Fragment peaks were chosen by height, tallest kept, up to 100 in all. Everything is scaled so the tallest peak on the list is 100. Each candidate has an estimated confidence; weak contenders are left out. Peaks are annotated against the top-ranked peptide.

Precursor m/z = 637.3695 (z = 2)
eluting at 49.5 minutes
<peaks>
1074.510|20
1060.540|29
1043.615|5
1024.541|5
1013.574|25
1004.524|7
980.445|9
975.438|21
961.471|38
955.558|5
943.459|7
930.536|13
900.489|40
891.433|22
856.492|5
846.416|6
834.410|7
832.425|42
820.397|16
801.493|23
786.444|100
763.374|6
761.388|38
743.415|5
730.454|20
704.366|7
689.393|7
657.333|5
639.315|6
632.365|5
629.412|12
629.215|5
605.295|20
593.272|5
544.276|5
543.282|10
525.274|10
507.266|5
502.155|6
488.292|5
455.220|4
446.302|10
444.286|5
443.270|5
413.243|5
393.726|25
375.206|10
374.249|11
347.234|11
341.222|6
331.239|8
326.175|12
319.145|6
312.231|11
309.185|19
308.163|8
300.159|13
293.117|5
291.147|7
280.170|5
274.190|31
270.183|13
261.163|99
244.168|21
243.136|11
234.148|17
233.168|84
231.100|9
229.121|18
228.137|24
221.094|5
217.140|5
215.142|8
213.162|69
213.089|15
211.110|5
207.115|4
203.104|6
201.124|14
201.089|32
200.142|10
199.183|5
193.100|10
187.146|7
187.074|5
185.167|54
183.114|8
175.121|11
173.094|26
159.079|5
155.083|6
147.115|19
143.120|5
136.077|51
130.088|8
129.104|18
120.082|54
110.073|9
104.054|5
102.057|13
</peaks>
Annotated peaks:
y8	786.44
b2	261.16
a2	233.17
imm. F	120.08
y9	900.49
y8++	393.73
y10	1013.57
y2	244.17
y1	147.12
y1-H2O	129.10
b3	374.25
internal PGSTSL	543.28
internal FIN	375.21
y1-NH3	130.09
y7	689.39
b4	488.29
y4	444.29
y6	632.37
Matches: {"LFINPGSTSLPK": "99%"}
Calculated mass: 1272.7078 Da | Share of listed intensity explained: 34% | Neutral mass: 1272.724 Da | Order taken from the database: L1-F2, S7-T8, S9-L10
Further peaks fit a co-eluting peptide: VLVEAGVSEDVR, 2+, precursor 636.85. Ions: y1 175.12, b2 213.16, y2 274.19, b3 312.23, y5 605.30, y6 704.37, y7 761.39, y8 832.43, y9 961.47, y10 1060.54

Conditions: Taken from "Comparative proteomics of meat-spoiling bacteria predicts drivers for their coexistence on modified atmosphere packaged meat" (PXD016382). Experimental condition: material: bacterial cells; medium: meat simulation medium; time: exponential growth phase. The digestion used trypsin. Mass spectrometer: Q Exactive HF-X. Fragmentation method: HCD.